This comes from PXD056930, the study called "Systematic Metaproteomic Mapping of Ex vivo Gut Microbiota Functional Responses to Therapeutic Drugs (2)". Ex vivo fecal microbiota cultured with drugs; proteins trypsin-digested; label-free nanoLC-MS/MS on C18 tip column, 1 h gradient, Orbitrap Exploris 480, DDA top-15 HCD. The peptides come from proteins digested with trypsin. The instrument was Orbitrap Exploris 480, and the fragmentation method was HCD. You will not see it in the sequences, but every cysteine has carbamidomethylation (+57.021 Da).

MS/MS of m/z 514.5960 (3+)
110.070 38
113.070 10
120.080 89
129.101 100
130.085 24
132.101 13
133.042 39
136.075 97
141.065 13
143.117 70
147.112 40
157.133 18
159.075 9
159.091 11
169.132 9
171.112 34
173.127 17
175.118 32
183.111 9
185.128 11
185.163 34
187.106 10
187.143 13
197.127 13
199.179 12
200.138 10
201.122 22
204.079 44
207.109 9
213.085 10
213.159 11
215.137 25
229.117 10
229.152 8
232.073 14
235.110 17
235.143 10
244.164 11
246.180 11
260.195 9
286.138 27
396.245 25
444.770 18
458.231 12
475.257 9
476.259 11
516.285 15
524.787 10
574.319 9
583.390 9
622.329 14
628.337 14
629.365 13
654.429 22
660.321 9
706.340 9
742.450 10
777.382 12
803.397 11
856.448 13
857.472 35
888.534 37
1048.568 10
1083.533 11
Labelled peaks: 136.075 (imm Y), 204.079 (a2), 133.042 (a1), 110.070 (imm H), 888.534 (y8), 396.245 (y7++), 215.137 (y2), 654.429 (y6), 444.770 (y8++), 232.073 (b2), 197.127 (y2-H2O), 1048.568 (y9), 524.787 (y9++), 574.319 (y10++), 583.390 (y5)
Putative IDs:
- CAYVCPHAVIRPV (prob. 99%)
Modifications: only the fixed ones | Molecular formula: C68H108N20O17S2 | Mass error: +1.2 ppm | Intensity explained: 30% | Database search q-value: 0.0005 | Measured neutral mass: 1540.766 Da | Specificity: one end was not made by the enzyme | Stretches of unproven order: C1-A2, V9-R11, P12-V13